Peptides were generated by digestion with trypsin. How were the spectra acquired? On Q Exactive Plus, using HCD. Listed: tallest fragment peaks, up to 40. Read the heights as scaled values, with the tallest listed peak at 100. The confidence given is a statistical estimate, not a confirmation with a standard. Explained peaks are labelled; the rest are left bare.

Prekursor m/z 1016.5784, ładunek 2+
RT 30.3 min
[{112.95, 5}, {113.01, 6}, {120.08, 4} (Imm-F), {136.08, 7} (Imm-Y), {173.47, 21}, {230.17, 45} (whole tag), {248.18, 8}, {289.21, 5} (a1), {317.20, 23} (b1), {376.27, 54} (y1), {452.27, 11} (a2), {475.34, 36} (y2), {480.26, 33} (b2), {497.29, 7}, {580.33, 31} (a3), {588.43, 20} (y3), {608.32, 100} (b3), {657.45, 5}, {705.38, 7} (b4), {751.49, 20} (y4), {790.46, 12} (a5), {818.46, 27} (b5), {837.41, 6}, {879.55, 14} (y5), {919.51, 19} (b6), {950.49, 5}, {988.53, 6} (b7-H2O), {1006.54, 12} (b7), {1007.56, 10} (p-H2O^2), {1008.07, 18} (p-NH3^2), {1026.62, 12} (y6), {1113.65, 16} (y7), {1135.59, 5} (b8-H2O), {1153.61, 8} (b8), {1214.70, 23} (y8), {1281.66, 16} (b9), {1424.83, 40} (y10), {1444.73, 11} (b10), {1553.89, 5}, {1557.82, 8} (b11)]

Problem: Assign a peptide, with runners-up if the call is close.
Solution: [TMT6plex]-SYQPITSFQYIVK[TMT6plex]
Assignment confidence: 99%

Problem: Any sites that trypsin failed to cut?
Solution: There are none.

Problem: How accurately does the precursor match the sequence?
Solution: Error -1.2 ppm vs. calculated m/z 1016.5796.

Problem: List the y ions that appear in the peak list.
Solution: y1, y2, y3, y4, y5, y6, y7, y8 and y10.